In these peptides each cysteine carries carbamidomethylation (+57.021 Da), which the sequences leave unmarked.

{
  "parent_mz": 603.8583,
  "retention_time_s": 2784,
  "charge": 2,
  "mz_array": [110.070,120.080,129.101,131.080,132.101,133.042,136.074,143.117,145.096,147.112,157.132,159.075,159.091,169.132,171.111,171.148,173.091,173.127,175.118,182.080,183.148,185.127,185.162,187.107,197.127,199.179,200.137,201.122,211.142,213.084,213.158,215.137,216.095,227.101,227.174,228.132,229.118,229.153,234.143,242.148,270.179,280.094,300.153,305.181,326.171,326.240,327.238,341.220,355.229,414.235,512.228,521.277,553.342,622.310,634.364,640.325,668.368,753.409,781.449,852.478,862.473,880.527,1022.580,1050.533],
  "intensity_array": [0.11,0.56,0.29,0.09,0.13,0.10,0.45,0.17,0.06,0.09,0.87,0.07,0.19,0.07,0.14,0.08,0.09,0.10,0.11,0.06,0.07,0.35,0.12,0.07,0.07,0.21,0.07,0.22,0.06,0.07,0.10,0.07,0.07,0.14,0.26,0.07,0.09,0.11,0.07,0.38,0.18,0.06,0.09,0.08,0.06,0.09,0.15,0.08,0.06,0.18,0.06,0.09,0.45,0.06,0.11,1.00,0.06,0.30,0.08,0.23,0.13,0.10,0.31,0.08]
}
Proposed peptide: AIGLVIPELN[-17.0265]GK [65%]
Neutral mass: 1205.702 Da
Matched peaks: 129.101 y1-18; 147.112 y1; 157.132 a2; 185.127 b2; 187.107 y2-17; 242.148 b3; 270.179 internal-GLV; 326.240 internal-LVI; 327.238 a4; 355.229 b4; 414.235 y4; 622.310 y6-18; 640.325 y6; 753.409 y7; 852.478 y8; 1022.580 y10

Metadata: The study tests how 312 therapeutic compounds affect the metaproteomes of six ex vivo cultured human gut microbiota, looking at functional redundancy and antimicrobial resistance proteins. This deposit holds two label-free runs from the drug-screen plates. Conditions of this sample: organism: human gut metagenome; material: feces (ex vivo cultured gut microbiota). The protein sample was treated with trypsin for digestion. Spectra were recorded on Orbitrap Exploris 480 using HCD fragmentation.